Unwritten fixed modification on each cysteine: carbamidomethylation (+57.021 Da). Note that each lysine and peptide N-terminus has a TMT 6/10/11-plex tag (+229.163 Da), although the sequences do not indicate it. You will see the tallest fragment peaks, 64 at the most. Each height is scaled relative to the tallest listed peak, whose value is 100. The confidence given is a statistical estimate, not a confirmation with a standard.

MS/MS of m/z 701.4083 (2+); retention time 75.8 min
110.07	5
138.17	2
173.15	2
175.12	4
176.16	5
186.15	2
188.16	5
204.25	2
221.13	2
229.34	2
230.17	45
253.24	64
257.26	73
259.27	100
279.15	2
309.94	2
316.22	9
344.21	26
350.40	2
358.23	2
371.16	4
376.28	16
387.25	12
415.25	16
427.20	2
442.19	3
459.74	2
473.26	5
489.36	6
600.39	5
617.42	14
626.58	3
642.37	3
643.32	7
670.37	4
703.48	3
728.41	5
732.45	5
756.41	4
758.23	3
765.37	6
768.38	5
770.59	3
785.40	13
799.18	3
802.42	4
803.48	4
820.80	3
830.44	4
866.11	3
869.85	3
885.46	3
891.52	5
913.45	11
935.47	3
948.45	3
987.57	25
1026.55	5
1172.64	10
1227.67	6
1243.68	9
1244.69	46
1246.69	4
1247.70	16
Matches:
1. NAPSADQLK, 99%
Calculated mass: 1400.8029 Da | Bonds covered: 7 of 8 | From protein: ATP-dependent DNA helicase 2 subunit 2 (MGAL_10B023727, A0A8B6DPW3) | Species: Mytilus galloprovincialis | Precursor neutral mass: 1400.802 Da | Order not fixed by the main ion series: P3-S4
Fragment annotation: 230.17 whole tag, 316.22 a1, 344.21 b1, 371.16 int(PSAD), 376.28 y1, 387.25 a2, 415.25 b2, 489.36 y2, 600.39 y3-NH3, 617.42 y3, 670.37 b5, 732.45 y4, 768.38 b6-NH3, 785.40 b6, 803.48 y5, 885.46 a7, 913.45 b7, 987.57 y7, 1026.55 b8

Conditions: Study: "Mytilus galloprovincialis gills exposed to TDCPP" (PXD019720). The sample was sourced from Mytilus galloprovincialis. Mediterranean mussels were exposed for 7 and 28 days to seawater (control), an acetone solvent control, or 10 µg/L of the flame retardant TDCPP, and their gill proteomes were compared. Gill protein pools from the six treatments were labelled with TMT 6-plex, with one pool per treatment in each of three multiplexed experiments. Each experiment was split into eight high-pH reversed-phase fractions. Sample details: run type: fraction series; material: gills; mixed conditions: control, solvent control (acetone) and TDCPP 10 µg/L at 7 and 28 days; extract: high pH reversed-phase peptide fraction; fraction: fraction 4. The digestion used trypsin. Data acquired on LTQ Orbitrap Elite.